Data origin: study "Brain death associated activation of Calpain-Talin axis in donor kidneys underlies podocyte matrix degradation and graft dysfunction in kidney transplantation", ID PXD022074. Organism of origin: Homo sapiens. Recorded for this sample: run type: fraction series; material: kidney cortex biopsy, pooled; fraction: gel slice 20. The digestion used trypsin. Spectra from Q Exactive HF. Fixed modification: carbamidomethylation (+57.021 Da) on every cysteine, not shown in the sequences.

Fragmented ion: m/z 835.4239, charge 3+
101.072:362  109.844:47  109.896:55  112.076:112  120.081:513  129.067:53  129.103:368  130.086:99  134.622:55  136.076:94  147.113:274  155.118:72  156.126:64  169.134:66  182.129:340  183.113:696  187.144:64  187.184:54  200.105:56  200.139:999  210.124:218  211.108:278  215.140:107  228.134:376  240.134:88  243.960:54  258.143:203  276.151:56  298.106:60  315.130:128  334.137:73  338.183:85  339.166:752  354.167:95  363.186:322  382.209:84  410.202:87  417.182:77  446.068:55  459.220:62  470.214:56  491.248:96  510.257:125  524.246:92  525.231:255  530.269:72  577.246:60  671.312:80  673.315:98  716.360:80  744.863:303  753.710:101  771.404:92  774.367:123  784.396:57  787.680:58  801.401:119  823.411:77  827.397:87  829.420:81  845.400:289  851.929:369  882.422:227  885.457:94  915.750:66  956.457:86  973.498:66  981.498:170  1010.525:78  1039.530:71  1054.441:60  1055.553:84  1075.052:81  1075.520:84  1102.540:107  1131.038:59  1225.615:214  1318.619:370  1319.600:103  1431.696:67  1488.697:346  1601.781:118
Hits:
- QVQADFITLGLSEEKATYFSEK - 0.99
PTMs: none | Elemental formula: C113H174N26O38 | Precursor error: +0.7 ppm | Explained intensity: 70% | Bonds covered: 17 of 21 | Protein: COMM domain-containing protein 7 (COMMD7, Q86VX2) | Position in protein: 91-112 | Species: Homo sapiens | Observed mass: 2503.250 Da
Identified fragments: y1 147.113 | y2 276.151 | y3 363.186 | y4 510.257 | y5 673.315 | y6 774.367 | y7 845.400 | y8 973.498 | y9 1102.540 | y11 1318.619 | y12 1431.696 | y12++ 716.360 | y13 1488.697 | y13++ 744.863 | y14 1601.781 | y14++ 801.401 | y15++ 851.929 | y18++ 1039.530 | y19++ 1075.052 | b2 228.134 | y1-H2O 129.103 | y1-NH3 130.086 | y2-H2O 258.143 | y7-H2O 827.397 | y8-NH3 956.457 | b2-H2O 210.124 | b2-NH3 211.108 | b3-H2O 338.183 | b3-NH3 339.166 | b4-NH3 410.202 | b5-H2O 524.246 | b5-NH3 525.231 | b6-H2O 671.312 | b7-H2O 784.396 | b8-H2O 885.457 | b10-H2O 1055.553 | a1 101.072 | a2 200.139 | prec-H2O+++ 829.420 | IT-CO internal 187.144 | IT internal 215.140 | QAD internal 315.130 | ADF internal 334.137 | immonium F 120.081 | immonium Y 136.076